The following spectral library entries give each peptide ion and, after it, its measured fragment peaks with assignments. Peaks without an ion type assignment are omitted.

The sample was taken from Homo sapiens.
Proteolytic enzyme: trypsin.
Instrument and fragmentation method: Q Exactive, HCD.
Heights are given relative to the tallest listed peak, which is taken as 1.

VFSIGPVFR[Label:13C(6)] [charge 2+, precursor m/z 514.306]
120.081   0.751 (imm. F)
127.087   0.015 (int GP-CO)
155.082   0.026 (int GP)
164.113   0.015 (y1-NH3+)
169.133   0.016 (int PV-CO)
173.129   0.114 (int SI-CO)
181.139   0.093 (y1+)
197.129   0.015 (int PV)
201.124   0.030 (int SI)
207.113   0.026 (int FS-CO)
219.149   0.629 (a2+)
235.108   0.053 (int FS)
247.144   0.230 (b2+)
254.150   0.021 (int GPV)
262.668   0.031 (y4++)
291.179   0.016 (y5++)
311.181   0.047 (y2-NH3+)
316.166   0.148 (b3-H2O+)
328.207   0.027 (y2+)
334.176   0.090 (b3+)
455.766   0.018 (y8-H2O++)
507.305   0.024 (y4-NH3+)
524.329   0.179 (y4+)
564.324   0.062 (y5-NH3+)
581.351   0.565 (y5+)
694.434   0.206 (y6+)
763.458   0.025 (y7-H2O+)
764.444   0.021 (y7-NH3+)
781.467   1.000 (y7+)
910.529   0.023 (y8-H2O+)
928.536   0.153 (y8+)
Chance of being right: 99%

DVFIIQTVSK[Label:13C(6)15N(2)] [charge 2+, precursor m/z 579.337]
120.081   0.951 (imm. F)
187.108   1.000 (a2+)
201.124   0.119 (int TV)
215.103   0.386 (b2+)
219.151   0.225 (int VF-CO)
233.166   0.323 (int FI-CO)
242.158   0.096 (y2+)
247.145   0.111 (int VF)
261.162   0.097 (int FI)
362.171   0.166 (b3+)
442.275   0.200 (y4+)
570.339   0.122 (y5+)
683.419   0.417 (y6+)
796.508   0.129 (y7+)
943.579   0.152 (y8+)
Chance of being right: 99%

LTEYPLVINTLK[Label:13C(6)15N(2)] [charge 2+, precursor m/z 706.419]
102.056   0.156 (imm. E)
136.076   0.317 (imm. Y)
155.127   0.100 (y1+)
183.149   0.207 (int PL-CO)
187.144   0.268 (a2+)
197.129   0.699 (b2-H2O+)
211.145   0.206 (int PL)
215.139   0.321 (b2+)
231.098   0.105 (int TE)
310.213   0.216 (int PLV)
326.171   0.539 (b3-H2O+)
344.180   0.187 (b3+)
453.301   0.232 (y8++)
483.304   0.156 (y4+)
596.388   0.233 (y5+)
695.458   0.216 (y6+)
808.546   0.112 (y7+)
905.592   1.000 (y8+)
1068.657   0.199 (y9+)
1197.696   0.114 (y10+)
Chance of being right: 99%

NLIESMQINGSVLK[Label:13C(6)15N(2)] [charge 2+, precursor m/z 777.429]
101.072   0.094 (imm. Q)
200.140   1.000 (a2+)
228.135   0.779 (b2+)
341.219   0.426 (b3+)
625.379   0.169 (y6+)
738.463   0.123 (y7+)
866.518   0.107 (y8+)
997.562   0.118 (y9+)
1084.595   0.273 (y10+)
1213.637   0.406 (y11+)
1326.722   0.197 (y12+)
Chance of being right: 99%